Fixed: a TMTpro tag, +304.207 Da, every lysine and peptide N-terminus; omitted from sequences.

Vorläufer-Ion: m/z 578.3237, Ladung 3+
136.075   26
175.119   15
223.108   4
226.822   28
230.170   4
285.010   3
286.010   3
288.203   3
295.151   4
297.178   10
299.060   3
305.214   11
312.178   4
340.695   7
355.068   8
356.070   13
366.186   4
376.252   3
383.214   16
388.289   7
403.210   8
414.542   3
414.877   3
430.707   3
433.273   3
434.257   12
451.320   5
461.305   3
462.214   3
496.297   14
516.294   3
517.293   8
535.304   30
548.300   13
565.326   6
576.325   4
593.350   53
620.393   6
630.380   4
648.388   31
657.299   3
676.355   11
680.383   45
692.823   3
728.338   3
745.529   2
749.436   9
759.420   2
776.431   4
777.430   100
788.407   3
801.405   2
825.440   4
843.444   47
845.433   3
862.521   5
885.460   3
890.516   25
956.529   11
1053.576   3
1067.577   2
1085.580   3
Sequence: ETLEIYSPLAHR (very high)
Modified residues: only the fixed ones | Calculated monoisotopic mass: 1731.9480 Da | Share of listed intensity explained: 75% | Bonds covered: 11 of 11 | Precursor neutral mass: 1731.949 Da
Peak annotations: 777.430 b(4), 593.350 y(5), 843.444 y(7), 680.383 y(6), 648.388 b(3), 535.304 b(2), 136.075 Y immonium, 890.516 b(5), 383.214 y(3), 175.119 y(1), 496.297 y(4), 434.257 b(1), 956.529 y(8), 305.214 tag ion, 297.178 y(5)^2+, 749.436 a(4), 517.293 b(2)-18, 340.695 y(6)^2+, 620.393 a(3), 862.521 a(5), 312.178 y(2), 295.151 y(2)-17, 366.186 y(3)-17, 825.440 y(7)-18, 576.325 y(5)-17, 630.380 b(3)-18, 1085.580 y(9), 1053.576 b(6), 759.420 b(4)-18

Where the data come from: Proteins were cut into peptides with trypsin. Recorded on Orbitrap Fusion Lumos.